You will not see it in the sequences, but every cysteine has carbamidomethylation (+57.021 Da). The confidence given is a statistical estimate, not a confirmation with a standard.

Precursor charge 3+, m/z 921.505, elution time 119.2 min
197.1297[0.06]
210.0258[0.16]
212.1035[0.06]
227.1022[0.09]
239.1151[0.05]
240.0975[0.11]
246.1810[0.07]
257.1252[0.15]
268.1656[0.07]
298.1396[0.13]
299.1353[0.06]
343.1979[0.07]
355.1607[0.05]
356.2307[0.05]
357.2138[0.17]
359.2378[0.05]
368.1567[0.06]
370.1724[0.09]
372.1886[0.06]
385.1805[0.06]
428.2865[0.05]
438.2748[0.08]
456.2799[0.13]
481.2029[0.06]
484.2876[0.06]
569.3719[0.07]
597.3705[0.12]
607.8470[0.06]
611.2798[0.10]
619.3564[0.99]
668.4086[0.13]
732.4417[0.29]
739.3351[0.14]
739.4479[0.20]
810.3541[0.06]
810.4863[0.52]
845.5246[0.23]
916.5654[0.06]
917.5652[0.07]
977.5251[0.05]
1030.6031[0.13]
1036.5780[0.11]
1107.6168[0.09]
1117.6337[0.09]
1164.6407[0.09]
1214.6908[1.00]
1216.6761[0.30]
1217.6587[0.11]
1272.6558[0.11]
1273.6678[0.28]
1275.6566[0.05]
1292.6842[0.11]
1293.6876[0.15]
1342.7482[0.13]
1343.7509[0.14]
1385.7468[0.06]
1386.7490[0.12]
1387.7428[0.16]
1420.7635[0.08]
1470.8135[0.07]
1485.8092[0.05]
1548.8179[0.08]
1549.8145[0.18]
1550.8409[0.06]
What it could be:
1. KAGVGALAAAPEAGQQQPSNALLPYALR (99%)
Modifications: none | Chemical formula: C122H200N36O37 | Theoretical neutral mass: 2761.4875 Da | Matched intensity: 69% | Bonds covered: 19 of 27 | Protein match: Uncharacterized protein (LtaPh_1911500, A0A640KEZ5) | Species: Leishmania tarentolae | Neutral mass: 2761.493 Da | Order not shown by the fragments: K1-V4, G5-A6, P11-E12, P24-Y25, A26-R28
Labelled peaks: 227.1022 = internal-PE; 257.1252 = internal-QQ; 298.1396 = internal-APE; 299.1353 = internal-PSN; 355.1607 = internal-PEAG; 356.2307 = b4; 359.2378 = y3; 370.1724 = internal-PSNA; 385.1805 = internal-QQQ; 484.2876 = b6; 597.3705 = b7; 607.8470 = y11²⁺; 611.2798 = internal-PEAGQQ; 619.3564 = y5; 668.4086 = b8; 732.4417 = y6; 739.4479 = b9; 810.4863 = b10; 845.5246 = y7; 916.5654 = y8; 917.5652 = y8 iso1; 1030.6031 = y9; 1036.5780 = b12; 1107.6168 = b13; 1117.6337 = y10; 1164.6407 = b14; 1214.6908 = y11; 1273.6678 = y26-NH3²⁺; 1275.6566 = b15-NH3; 1292.6842 = b15; 1293.6876 = b15 iso1; 1342.7482 = y12; 1343.7509 = y12 iso1; 1420.7635 = b16; 1470.8135 = y13; 1548.8179 = b17
Probable co-eluting peptide: LTAAVLGPELMEVRDVK (2+), giving 246.1810 = y2; 357.2138 = b4; 456.2799 = b5; 1272.6558 = y11; 1385.7468 = y12

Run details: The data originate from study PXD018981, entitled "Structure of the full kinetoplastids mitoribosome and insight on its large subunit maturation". The study covers Leishmania tarentolae and Trypanosoma cruzi cruzi. Protein digestion was performed with trypsin. Instrument: Q Exactive, HCD.